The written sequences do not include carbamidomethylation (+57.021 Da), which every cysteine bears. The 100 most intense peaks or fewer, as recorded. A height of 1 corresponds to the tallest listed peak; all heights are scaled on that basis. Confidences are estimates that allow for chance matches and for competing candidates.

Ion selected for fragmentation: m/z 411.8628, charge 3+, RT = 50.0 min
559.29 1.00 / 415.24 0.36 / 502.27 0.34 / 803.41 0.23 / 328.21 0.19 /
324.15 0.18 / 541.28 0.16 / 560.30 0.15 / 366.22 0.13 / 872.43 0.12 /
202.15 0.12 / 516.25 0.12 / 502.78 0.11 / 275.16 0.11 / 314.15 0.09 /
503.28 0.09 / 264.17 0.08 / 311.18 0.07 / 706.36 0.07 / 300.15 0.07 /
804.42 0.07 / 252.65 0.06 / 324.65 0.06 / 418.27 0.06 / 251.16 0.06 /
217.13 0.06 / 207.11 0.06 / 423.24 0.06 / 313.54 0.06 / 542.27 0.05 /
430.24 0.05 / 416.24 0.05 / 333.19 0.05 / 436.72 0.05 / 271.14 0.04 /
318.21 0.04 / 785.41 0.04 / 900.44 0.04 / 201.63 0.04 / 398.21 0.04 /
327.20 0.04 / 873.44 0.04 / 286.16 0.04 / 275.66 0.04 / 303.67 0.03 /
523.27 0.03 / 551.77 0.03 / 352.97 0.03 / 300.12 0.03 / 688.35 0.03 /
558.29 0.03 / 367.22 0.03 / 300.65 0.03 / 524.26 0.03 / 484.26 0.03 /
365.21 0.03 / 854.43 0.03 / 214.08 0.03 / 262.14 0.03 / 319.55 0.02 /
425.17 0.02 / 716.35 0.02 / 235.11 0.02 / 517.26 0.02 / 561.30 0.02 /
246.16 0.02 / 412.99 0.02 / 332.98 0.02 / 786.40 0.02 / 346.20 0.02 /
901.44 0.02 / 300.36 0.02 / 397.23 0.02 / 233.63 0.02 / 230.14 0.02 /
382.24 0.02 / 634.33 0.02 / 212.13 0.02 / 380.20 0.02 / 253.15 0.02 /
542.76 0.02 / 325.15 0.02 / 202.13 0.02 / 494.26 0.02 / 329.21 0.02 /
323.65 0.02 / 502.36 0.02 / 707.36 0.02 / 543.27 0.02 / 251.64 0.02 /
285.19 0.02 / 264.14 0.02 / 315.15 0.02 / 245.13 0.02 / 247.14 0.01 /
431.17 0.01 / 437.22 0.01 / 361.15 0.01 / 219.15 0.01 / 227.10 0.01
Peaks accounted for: y2 328.21, y3 415.24, y4 502.27, y4++ 251.64, y5 559.29, y6 706.36, y7 803.41, y9++ 551.77, b2 264.17, b3 431.17, y2-NH3 311.18, y3-H2O 397.23, y3-NH3 398.21, y4-H2O 484.26, y5-H2O 541.28, y5-NH3 542.27, y5-H2O++ 271.14, y6-H2O 688.35, y7-H2O 785.41, y8-H3PO4 872.43, y8-H3PO4++ 436.72, y9-H3PO4++ 502.78, y9-H2O++ 542.76, b2-H2O 246.16, b2-NH3 247.14, b3-H3PO4 333.19, b4-H3PO4 430.24, b6-H3PO4 634.33, SF-CO internal 207.11, PF-CO internal 217.13, SF internal 235.11, PF internal 245.13, y2 isotope 329.21, y3 isotope 416.24, y8-H3PO4++ isotope 437.22, y9-H3PO4++ isotope 503.28, y5-NH3 isotope 543.27, y5 isotope 560.30, y5 2nd isotope 561.30, y6 isotope 707.36, y7 isotope 804.42, y8-H3PO4 isotope 873.44
Sequence: MK(+4)S(ph)PFGSSFR(+6)
ID confidence: 99%
Lower-ranked matches: none found
Modifications: a SILAC label on K2, phosphorylation on S3 and a heavy SILAC label on R10; Precursor mass error: +0.6 ppm; Share of listed intensity explained: 64%; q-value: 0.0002; Precursor neutral mass: 1232.567 Da; Order not shown by the fragments: F9-R10

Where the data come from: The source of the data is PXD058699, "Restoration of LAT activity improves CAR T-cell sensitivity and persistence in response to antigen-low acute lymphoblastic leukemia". Origin (species): Homo sapiens. Sample conditions: strain: Jurkat (CD22BBz CAR clone) co-incubated with NALM6; material: cells; time: 15 min co-incubation; extract: phosphopeptides (TiO2 and Fe-NTA enrichment); fraction: high pH fraction 6. Proteins were digested with trypsin. Instrument: Q Exactive HF-X (fragmentation by HCD).